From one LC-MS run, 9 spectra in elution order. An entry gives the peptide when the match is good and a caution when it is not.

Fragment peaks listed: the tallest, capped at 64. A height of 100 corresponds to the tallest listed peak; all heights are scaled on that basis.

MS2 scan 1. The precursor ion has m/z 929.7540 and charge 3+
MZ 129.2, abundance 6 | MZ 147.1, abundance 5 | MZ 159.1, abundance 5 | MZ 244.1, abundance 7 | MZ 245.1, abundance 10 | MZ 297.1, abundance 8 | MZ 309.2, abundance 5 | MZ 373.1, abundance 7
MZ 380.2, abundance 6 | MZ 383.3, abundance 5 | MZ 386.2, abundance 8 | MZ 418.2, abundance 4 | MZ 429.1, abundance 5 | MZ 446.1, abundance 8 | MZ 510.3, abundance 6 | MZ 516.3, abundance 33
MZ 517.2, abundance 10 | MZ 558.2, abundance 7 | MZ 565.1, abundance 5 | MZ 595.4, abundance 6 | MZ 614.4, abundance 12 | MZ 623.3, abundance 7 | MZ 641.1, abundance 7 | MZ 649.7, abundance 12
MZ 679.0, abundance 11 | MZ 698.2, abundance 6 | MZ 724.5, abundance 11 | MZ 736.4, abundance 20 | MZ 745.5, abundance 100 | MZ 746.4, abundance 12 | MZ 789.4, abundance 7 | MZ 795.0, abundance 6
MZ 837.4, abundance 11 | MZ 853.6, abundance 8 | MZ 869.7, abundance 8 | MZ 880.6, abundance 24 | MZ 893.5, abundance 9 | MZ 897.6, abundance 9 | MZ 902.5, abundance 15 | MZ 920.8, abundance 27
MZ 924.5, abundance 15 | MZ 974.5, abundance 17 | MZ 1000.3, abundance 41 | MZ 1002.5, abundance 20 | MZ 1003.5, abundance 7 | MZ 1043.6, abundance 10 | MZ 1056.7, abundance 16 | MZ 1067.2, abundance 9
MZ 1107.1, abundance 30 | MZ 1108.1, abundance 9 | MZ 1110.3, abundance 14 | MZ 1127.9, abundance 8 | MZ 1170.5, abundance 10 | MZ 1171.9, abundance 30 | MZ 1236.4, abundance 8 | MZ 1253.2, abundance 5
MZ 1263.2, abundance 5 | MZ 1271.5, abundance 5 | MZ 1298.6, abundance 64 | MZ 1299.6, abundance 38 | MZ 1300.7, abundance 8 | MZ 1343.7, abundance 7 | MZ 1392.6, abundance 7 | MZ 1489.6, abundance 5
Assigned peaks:
y5+: 516.3
y8+: 837.4
y9+: 924.5
y11+: 1110.3
y14+: 1392.6
y15+: 1489.6
y15++: 745.5
y18++: 893.5
y20++: 1000.3
y21++: 1056.7
y22++: 1107.1
y23++: 1171.9
y24++: 1236.4
b4+: 446.1
b7+: 789.4
b9+: 1002.5
b11+: 1170.5
b12+: 1298.6
b12++: 649.7
b13++: 698.2
b25++: 1263.2
y2-H2O+: 245.1
y15-H2O++: 736.4
b4-NH3+: 429.1
b5-NH3+: 558.2
b15-H2O++: 795.0
a4+: 418.2
a9+: 974.5
y5+ M+1: 517.2
b9+ M+1: 1003.5
b12+ M+1: 1299.6
Proposed sequence: SDNEETLGRPAQPPNAGESPHSPGVED (firm, 99%)

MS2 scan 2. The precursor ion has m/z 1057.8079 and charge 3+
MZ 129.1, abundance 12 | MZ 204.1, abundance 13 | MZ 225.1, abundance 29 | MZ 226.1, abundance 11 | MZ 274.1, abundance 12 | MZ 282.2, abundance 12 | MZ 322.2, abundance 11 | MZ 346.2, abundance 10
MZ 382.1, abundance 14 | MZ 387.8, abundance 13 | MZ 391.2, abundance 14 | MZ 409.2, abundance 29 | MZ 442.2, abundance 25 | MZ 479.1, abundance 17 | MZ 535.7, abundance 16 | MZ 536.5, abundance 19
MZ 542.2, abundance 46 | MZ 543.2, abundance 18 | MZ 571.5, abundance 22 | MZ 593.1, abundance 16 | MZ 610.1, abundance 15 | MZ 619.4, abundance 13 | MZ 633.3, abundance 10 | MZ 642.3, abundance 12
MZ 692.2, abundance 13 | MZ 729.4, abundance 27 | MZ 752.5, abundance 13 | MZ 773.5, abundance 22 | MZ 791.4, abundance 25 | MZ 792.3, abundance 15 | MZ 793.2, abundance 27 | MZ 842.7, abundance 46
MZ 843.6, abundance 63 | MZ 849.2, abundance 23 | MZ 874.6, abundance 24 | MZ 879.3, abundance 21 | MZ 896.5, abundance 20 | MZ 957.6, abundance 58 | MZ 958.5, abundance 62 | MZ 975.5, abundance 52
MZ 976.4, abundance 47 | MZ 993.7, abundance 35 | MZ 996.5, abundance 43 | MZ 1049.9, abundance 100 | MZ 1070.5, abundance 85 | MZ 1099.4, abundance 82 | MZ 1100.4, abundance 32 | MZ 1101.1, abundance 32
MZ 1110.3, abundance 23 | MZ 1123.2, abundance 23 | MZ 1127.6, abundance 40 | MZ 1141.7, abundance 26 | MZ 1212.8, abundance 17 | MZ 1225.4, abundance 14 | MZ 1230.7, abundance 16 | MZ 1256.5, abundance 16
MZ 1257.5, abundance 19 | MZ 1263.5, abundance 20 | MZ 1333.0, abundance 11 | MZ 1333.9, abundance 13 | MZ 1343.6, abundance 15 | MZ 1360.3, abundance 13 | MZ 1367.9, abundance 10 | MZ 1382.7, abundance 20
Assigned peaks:
y4+: 442.2
y6+: 642.3
y7+: 729.4
y8+: 842.7
y10+: 1070.5
y11+: 1141.7
y11++: 571.5
y13+: 1343.6
y21++: 1099.4
y26++: 1333.9
b3+: 322.2
b4+: 409.2
b10+: 975.5
y1-H2O+: 129.1
b4-H2O+: 391.2
y18++ or b19++: 958.5
Proposed sequence: SPHSPSPIATPPSQSS[Phospho]SCSDAPMLSTVHSAK (speculative, 25%); SPHSPSPIATPPSQSSS[Phospho]CSDAPMLSTVHSAK (speculative, 20%); SPHSPSPIATPPSQS[Phospho]SSCSDAPMLSTVHSAK (speculative, 20%); SPHSPSPIATPPS[Phospho]QSSSCSDAPMLSTVHSAK (speculative, 20%)

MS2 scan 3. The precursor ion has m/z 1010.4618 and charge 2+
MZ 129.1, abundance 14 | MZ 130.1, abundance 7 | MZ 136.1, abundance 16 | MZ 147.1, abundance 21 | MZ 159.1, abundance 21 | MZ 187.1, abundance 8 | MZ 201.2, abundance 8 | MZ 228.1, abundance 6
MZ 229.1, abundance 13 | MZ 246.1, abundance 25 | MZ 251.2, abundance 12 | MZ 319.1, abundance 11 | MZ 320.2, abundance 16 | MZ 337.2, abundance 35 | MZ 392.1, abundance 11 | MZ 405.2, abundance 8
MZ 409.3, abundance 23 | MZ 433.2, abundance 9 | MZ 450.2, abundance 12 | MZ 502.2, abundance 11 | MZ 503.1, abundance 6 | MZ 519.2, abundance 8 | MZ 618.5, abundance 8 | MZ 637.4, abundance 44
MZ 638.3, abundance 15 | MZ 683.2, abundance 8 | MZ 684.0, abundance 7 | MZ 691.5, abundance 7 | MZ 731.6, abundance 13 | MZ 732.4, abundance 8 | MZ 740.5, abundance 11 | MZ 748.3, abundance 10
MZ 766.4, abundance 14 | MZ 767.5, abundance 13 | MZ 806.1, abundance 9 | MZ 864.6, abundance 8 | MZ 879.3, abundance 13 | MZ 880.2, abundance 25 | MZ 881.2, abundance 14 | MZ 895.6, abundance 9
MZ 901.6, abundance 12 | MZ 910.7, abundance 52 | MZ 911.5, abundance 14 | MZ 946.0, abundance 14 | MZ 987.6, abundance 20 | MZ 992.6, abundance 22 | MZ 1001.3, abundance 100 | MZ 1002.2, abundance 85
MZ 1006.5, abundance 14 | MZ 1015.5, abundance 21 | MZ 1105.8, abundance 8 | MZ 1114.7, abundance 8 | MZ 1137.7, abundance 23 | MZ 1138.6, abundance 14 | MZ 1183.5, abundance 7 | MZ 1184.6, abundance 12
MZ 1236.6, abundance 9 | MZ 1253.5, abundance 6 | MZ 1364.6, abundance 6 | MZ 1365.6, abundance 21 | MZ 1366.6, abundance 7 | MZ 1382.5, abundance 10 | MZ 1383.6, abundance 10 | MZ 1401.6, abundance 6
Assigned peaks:
y5+: 637.4
y6+: 740.5
y8+: 910.7
y11+: 1253.5
b3+: 246.1
b7+: 766.4
b13+: 1382.5
y11-NH3+: 1236.6
b3-H2O+: 228.1
b7-H2O+: 748.3
b13-H2O+: 1364.6
b13-NH3+: 1365.6
y3+ or b4+: 409.3
y14++ or b15++: 806.1
p-H2O++: 1001.3
imm Y: 136.1
y5+ M+1: 638.3
y8+ M+1: 911.5
b13-NH3+ M+1: 1366.6
b13+ M+1: 1383.6
Proposed sequence: GSTYSNRDIDGLCLDFSR with an M+1 precursor (good, 85%); something unlisted (speculative, 15%)

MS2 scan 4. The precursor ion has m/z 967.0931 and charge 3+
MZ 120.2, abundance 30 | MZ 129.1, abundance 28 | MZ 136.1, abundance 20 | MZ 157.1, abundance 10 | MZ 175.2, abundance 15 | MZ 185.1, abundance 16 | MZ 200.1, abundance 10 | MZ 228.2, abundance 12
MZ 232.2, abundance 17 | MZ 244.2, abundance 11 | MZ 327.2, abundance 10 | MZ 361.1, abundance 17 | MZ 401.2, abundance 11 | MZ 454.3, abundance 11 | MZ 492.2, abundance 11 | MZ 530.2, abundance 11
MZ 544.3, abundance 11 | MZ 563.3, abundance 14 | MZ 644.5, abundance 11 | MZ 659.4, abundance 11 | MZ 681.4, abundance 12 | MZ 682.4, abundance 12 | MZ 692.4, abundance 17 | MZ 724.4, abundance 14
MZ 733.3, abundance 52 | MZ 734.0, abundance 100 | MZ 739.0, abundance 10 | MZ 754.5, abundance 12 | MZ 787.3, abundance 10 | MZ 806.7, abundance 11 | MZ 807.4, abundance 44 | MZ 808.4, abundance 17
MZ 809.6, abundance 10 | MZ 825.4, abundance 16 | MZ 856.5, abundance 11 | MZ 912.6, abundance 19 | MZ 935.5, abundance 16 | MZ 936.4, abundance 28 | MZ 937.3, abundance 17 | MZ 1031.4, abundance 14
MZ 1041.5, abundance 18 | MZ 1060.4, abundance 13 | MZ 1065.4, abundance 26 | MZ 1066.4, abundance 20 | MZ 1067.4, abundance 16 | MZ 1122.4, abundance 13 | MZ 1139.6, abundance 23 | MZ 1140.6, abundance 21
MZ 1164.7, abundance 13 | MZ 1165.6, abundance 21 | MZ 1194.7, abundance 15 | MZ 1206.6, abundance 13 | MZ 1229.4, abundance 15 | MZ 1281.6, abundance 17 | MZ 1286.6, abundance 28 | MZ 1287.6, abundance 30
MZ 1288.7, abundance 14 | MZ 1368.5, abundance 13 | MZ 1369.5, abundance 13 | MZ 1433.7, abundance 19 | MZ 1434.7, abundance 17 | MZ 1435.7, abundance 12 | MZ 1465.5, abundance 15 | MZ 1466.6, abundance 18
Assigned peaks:
y1+: 175.2
y2+: 232.2
y3+: 361.1
y4+: 492.2
y5+: 563.3
y6+: 692.4
y7+: 807.4
y8+: 936.4
y9+: 1065.4
y11+: 1281.6
y12+: 1368.5
y13+: 1465.5
y13++: 733.3
y22++: 1287.6
b2+: 228.2
b6+: 681.4
b10+: 1139.6
b11+: 1286.6
b12+: 1433.7
b14++: 809.6
y1-H2O+: 157.1
y13-H2O++: 724.4
a2+: 200.1
imm F: 120.2
y7+ M+1: 808.4
y8+ M+1: 937.3
y9+ M+1: 1066.4
b10+ M+1: 1140.6
y12+ M+1: 1369.5
b12+ M+1: 1434.7
Proposed sequence: KVPVQEIDDDFFPSSEEEDEAMEGR with an M+1 precursor (firm, 98%)

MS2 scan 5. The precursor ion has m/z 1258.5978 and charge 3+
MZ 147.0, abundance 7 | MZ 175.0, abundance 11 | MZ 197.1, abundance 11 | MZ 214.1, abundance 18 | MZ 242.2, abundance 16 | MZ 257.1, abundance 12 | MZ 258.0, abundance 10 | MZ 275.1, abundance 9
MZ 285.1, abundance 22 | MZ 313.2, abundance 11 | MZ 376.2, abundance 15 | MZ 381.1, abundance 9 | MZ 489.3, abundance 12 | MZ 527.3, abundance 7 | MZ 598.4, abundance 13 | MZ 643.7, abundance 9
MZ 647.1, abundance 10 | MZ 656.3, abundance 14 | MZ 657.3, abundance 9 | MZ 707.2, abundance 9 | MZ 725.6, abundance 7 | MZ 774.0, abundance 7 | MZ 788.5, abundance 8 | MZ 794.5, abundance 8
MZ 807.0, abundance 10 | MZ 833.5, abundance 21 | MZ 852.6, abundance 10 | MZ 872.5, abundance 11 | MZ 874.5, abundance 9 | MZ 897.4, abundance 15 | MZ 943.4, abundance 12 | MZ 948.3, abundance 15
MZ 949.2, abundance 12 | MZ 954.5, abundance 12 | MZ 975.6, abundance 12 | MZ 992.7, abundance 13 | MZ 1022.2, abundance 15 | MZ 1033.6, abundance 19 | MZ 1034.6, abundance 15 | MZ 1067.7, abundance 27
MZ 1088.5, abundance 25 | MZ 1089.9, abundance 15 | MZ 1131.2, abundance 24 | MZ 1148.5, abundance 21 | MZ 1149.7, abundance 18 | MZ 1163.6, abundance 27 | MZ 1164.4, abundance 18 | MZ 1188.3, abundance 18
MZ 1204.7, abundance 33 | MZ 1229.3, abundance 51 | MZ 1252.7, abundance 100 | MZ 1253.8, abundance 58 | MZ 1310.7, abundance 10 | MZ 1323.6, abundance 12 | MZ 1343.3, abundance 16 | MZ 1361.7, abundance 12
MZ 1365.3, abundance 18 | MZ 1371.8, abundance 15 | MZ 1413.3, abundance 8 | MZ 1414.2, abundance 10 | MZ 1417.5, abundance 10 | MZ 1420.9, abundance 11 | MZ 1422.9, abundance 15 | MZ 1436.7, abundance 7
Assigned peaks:
y1+: 147.0
y2+: 275.1
y3+: 376.2
y4+: 489.3
y7+: 833.5
y9+: 1033.6
y15++: 852.6
y20++: 1088.5
b2+: 285.1
b4+: 527.3
b5+: 656.3
y12-H2O+: 1371.8
b25-H2O++: 1361.7
a2+ or y2-H2O+: 257.1
y9+ M+1: 1034.6
Proposed sequence: HFNQEGTQLVEESVGHCSSLNSNLETVSQEITQK with an M+1 precursor (tentative, 45%); HFNQEGTQ[Deamidated]LVEESVGHCSSLNSNLETVSQEITQK (speculative, 25%); HFN[Deamidated]QEGTQLVEESVGHCSSLNSNLETVSQEITQK (speculative, 5%); HFNQ[Deamidated]EGTQLVEESVGHCSSLNSNLETVSQEITQK (speculative, 5%); something unlisted (speculative, 20%)

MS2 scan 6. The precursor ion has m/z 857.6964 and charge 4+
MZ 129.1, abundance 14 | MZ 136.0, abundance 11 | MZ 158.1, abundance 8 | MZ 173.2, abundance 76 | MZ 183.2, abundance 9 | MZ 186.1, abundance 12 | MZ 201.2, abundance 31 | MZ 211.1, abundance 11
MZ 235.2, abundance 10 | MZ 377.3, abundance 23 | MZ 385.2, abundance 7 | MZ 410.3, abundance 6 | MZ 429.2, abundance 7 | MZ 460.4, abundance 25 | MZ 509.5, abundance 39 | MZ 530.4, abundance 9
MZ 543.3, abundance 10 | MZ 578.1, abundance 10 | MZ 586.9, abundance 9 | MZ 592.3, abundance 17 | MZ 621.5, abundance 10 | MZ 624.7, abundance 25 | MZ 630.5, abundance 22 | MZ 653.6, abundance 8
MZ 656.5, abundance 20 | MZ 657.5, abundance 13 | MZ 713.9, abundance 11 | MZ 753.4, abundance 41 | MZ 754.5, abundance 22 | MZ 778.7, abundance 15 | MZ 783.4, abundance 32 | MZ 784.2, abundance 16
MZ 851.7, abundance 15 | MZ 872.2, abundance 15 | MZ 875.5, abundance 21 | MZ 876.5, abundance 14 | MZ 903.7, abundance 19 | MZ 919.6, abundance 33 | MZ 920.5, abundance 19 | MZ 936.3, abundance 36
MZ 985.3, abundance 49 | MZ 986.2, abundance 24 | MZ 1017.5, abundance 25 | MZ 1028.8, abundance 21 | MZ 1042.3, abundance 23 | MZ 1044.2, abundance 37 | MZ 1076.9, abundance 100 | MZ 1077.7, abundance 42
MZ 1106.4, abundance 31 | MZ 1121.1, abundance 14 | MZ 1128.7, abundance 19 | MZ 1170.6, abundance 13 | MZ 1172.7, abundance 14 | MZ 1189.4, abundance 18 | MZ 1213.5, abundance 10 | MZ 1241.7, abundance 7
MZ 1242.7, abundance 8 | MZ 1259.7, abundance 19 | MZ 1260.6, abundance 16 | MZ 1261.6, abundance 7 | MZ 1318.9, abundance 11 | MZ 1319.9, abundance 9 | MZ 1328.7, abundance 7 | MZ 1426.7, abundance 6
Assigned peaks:
y3++: 186.1
y6+: 656.5
y7+: 753.4
y7++: 377.3
y9+: 1017.5
y9++: 509.5
y13+: 1426.7
y13++: 713.9
y18++: 985.3
y19++: 1028.8
y21++: 1128.7
y25++: 1318.9
b2+: 201.2
b11+: 1172.7
b11++: 586.9
b12+: 1259.7
b12++: 630.5
y1-NH3+: 158.1
y9-H3PO4+: 919.6
y9-H3PO4++: 460.4
y13-H3PO4+: 1328.7
y19-H3PO4+++: 653.6
b2-H2O+: 183.2
b12-NH3+: 1242.7
a2+: 173.2
a5+: 530.4
y17+++ or y18-H3PO4+++: 624.7
y18-H3PO4++ or y17++: 936.3
y29+++ or y30-H3PO4+++: 1044.2
y7+ M+1: 754.5
b12+ M+1: 1260.6
Proposed sequence: TVPLFPHPSVPSLSPTESKPALQPS[Phospho]PPTSPVR (good, 90%)

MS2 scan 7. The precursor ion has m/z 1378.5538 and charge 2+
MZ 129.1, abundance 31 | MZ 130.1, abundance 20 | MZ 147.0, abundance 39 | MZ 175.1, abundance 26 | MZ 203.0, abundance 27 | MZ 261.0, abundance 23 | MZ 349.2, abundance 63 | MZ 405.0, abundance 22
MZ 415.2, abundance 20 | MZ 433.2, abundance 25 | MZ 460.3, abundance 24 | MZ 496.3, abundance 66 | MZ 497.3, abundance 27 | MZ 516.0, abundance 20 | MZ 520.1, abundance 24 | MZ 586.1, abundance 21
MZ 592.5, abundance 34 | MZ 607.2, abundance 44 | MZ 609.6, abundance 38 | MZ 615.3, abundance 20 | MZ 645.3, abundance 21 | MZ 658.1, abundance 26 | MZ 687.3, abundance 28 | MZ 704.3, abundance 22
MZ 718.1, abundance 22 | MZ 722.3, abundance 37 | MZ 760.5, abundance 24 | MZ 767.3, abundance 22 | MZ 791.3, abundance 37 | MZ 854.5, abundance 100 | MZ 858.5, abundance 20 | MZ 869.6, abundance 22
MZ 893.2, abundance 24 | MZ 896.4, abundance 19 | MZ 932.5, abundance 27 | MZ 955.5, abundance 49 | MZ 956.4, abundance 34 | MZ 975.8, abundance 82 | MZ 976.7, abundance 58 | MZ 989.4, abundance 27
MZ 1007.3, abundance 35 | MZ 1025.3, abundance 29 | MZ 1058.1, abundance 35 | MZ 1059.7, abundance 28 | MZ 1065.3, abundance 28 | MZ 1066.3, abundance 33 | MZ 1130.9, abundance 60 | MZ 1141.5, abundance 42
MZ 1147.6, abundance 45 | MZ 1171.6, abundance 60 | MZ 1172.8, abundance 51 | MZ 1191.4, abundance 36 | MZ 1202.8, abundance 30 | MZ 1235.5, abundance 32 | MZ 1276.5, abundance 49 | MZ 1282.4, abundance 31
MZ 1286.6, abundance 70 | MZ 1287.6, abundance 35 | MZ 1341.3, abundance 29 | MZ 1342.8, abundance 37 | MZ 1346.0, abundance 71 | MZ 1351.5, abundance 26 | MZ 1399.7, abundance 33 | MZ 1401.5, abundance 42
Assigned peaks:
y1+: 147.0
y3+: 349.2
y4+: 496.3
y5+: 609.6
y7+: 767.3
y8+: 854.5
y9+: 955.5
y11+: 1171.6
y12+: 1286.6
y13+: 1399.7
b2+: 203.0
b4+: 405.0
b5+: 520.1
b6+: 607.2
b7+: 722.3
b9+: 896.4
b10+: 1025.3
y1-H2O+: 129.1
b7-H2O+: 704.3
b8-H2O+: 791.3
b10-H2O+: 1007.3
a2+: 175.1
y4+ M+1: 497.3
y9+ M+1: 956.4
y11+ M+1: 1172.8
y12+ M+1: 1287.6
Proposed sequence: DSSDDSDSSEESDIDSETSSALFMAK with an M+1 precursor (firm, 99%)

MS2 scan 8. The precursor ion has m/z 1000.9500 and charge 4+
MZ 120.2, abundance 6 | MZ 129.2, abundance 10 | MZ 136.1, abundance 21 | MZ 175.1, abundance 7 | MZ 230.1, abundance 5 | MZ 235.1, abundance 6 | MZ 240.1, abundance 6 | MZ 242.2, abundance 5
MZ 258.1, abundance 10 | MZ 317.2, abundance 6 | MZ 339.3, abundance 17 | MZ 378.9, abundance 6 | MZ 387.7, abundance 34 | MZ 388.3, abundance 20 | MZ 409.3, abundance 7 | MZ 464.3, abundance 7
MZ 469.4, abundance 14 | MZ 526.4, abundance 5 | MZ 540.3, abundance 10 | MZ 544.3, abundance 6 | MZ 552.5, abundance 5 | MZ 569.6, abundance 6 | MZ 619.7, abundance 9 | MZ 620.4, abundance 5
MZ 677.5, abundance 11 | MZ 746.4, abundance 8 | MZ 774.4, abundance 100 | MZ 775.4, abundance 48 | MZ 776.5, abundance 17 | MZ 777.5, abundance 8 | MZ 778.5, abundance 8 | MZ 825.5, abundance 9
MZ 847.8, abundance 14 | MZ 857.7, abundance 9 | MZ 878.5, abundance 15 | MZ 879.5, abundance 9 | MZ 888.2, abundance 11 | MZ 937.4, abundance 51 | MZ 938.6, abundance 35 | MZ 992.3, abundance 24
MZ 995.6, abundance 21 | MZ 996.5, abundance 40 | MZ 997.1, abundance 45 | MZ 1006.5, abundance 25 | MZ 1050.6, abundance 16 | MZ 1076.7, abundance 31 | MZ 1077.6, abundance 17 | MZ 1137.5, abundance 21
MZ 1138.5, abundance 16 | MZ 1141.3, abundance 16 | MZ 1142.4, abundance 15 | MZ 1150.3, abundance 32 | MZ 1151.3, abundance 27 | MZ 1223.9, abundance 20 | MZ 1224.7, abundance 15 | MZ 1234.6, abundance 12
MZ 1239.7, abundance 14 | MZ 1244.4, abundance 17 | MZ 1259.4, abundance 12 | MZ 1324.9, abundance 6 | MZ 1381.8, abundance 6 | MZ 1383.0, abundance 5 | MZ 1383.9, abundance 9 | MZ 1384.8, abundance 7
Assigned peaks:
y1+: 175.1
y3+: 409.3
y4+: 540.3
y5++: 339.3
y6+: 774.4
y6++: 387.7
y7+: 937.4
y7++: 469.4
y8+: 1050.6
y9+: 1137.5
y9++: 569.6
y22++: 1383.9
b2+: 258.1
b7+: 878.5
b8+: 1006.5
b9++: 552.5
b10+: 1234.6
b17++: 1076.7
b18++: 1150.3
b19++: 1223.9
b22++: 1381.8
b2-H2O+: 240.1
a2+: 230.1
y5+ or y11++: 677.5
p-H2O++++: 996.5
imm F: 120.2
imm Y: 136.1
y6+ M+1: 775.4
b7+ M+1: 879.5
y9+ M+1: 1138.5
Proposed sequence: EQLQEHLQPMPEHDYFEFFSNDTSLYPHMYAR with an M+1 precursor (good, 85%); something unlisted (speculative, 15%)

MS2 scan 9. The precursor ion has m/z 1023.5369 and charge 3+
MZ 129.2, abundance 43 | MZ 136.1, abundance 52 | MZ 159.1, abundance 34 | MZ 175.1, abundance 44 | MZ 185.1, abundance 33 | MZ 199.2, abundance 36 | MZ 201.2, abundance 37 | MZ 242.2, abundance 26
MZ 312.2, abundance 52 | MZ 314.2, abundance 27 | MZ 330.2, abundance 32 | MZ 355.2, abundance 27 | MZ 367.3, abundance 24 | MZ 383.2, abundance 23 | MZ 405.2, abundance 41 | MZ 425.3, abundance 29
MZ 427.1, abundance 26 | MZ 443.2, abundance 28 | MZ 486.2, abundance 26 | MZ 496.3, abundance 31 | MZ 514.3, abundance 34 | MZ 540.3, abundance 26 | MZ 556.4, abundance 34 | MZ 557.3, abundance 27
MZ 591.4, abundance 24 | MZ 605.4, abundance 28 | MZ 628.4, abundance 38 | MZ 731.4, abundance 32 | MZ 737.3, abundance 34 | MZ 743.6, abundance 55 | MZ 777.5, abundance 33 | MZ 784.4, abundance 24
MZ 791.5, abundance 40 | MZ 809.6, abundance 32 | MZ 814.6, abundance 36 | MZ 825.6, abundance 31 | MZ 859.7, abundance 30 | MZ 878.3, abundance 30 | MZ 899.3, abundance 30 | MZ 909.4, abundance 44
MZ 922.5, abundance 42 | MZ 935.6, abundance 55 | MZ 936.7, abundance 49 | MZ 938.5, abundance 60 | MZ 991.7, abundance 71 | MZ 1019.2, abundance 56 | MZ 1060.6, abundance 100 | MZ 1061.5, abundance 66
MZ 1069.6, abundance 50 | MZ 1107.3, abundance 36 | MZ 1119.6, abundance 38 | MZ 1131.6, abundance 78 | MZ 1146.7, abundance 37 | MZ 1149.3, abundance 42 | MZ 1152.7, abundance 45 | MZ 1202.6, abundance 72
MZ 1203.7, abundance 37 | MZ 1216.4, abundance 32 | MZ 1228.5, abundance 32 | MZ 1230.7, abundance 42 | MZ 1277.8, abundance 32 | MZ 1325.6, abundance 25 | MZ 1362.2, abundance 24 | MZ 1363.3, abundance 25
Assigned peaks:
y1+: 175.1
y3+: 405.2
y5+: 605.4
y10+: 1060.6
y11+: 1131.6
y12+: 1202.6
y15++: 743.6
y26++: 1277.8
b3+: 330.2
b4+: 443.2
b5+: 514.3
b11+: 1069.6
b3-H2O+: 312.2
b4-H2O+: 425.3
b5-H2O+: 496.3
y12+ M+1: 1203.7
Proposed sequence: ESILAPSSGVQPTLAMPSVAAGGQNVTVTER with an M+1 precursor (good, 90%)

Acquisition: Organism: Mus musculus. Sample conditions: strain: TX1072 female embryonic stem cell line or derived clone; material: embryonic stem cell nuclear extract; extract: anti-FLAG immunoprecipitation, on-bead digest. Digestion was done with trypsin. Measured on Orbitrap Fusion (HCD). The fragment scans are low resolution (about ±0.5 m/z).